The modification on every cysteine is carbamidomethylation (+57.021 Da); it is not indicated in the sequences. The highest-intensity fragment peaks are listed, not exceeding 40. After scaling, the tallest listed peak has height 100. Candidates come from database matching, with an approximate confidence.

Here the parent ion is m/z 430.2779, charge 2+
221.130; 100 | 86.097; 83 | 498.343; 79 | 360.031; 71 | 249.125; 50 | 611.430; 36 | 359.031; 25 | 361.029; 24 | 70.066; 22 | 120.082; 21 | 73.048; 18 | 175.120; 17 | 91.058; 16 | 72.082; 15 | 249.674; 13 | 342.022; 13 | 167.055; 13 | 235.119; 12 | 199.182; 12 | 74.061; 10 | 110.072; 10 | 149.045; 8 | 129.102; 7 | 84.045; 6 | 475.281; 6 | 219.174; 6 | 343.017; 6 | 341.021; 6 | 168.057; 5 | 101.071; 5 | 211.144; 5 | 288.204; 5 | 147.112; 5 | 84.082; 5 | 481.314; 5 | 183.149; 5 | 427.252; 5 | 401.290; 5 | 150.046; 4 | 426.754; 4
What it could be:
1) TFLPLLR | very high, 99%
Mods: none
Matched intensity: 60%
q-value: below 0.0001
From protein: 17-beta-hydroxysteroid dehydrogenase type 2 (HSD17B2, P37059)
Protein positions: 202-208
Neutral mass: 858.541 Da
Ions assigned: y1 +R (175.120), y2 +L (288.204), y3 +L (401.290), y4 +P (498.343), y4^2+ (249.674), y5 +L (611.430), b2 +TF (249.125), y4-NH3 (481.314), a1 (74.061), a2 (221.130), internal LP-CO (183.149), internal LP (211.144), immonium P (70.066), immonium L/I (86.097), immonium F (120.082)

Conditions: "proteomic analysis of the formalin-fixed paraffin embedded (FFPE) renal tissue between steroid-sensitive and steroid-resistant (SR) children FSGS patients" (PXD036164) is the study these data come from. Origin (species): Homo sapiens. Sample conditions: material: kidney biopsy, formalin-fixed paraffin-embedded; clinical group: focal segmental glomerulosclerosis (children). The digest was prepared with trypsin. The instrument was Q Exactive HF, and the fragmentation method was HCD.